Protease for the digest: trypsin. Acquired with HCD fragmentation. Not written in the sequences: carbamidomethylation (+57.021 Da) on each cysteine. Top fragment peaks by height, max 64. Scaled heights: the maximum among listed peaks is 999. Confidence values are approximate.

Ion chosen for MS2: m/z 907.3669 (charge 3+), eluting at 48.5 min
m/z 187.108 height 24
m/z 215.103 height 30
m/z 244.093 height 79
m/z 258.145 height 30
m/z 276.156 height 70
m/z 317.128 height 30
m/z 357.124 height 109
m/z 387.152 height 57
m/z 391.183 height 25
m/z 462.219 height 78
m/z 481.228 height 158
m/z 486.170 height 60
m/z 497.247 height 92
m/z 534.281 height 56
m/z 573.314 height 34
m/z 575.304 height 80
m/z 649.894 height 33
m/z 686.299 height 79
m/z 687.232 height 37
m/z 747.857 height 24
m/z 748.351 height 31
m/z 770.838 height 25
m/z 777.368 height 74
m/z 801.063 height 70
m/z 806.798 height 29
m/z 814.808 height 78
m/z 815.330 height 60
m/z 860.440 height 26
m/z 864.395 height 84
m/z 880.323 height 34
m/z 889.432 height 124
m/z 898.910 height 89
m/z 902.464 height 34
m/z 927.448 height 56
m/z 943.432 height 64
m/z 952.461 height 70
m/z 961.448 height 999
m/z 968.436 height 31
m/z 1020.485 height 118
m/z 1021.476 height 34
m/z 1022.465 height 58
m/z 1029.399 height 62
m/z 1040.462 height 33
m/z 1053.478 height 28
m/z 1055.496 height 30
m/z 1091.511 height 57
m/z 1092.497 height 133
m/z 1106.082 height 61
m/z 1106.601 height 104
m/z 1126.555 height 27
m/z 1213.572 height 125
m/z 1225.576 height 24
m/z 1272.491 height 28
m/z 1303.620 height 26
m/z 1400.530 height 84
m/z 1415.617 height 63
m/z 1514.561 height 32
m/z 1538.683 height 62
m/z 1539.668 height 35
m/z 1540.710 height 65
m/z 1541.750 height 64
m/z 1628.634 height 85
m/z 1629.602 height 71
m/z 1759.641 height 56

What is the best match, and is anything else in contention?
(-17.03)-QMNENSVTHCSENNMPSSDLADEK (99%)

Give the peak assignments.
276.156 y2, 391.183 y3, 462.219 y4, 575.304 y5, 777.368 y7, 864.395 y8, 961.448 y9, 481.228 y9^2, 1092.497 y10, 357.124 b3, 486.170 b4, 687.232 b6, 1400.530 b12, 1514.561 b13, 1628.634 b14, 814.808 b14^2, 1759.641 b15, 880.323 b15^2, 258.145 y2-H2O, 943.432 y9-H2O, 187.108 SV internal, 244.093 NE internal, 387.152 PSSD internal